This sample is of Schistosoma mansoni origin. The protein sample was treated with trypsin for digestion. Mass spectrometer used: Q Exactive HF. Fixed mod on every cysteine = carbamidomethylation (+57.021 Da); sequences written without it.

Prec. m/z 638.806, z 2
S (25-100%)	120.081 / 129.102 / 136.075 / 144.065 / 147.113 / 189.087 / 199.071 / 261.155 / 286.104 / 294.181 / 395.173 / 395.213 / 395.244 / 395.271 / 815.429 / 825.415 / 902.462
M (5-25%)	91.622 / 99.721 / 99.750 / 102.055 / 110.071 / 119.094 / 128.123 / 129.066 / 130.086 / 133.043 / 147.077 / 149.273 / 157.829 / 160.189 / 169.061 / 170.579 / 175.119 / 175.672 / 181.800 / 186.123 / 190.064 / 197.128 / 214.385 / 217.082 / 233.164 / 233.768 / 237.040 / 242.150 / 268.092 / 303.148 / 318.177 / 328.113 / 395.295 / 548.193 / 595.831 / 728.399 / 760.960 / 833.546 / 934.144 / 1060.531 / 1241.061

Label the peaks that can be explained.
y1 (147.11), y2 (294.18), y6 (728.40), y7 (815.43), y8 (902.46), y10 (1060.53), b2 (217.08), y1-H2O (129.10), y1-NH3 (130.09), b2-H2O (199.07), b3-H2O (286.10), a2 (189.09), Imm-F (120.08)

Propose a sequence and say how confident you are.
DTSASSSSFLFK 0.99

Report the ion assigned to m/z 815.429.
Ion: y7. m/z: 815.429. Corresponds to the last 7 residues (SSSFLFK), charge 1+.

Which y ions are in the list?
y1, y2, y6, y7, y8 and y10.

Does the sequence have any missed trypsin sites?
It has none.

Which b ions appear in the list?
b2.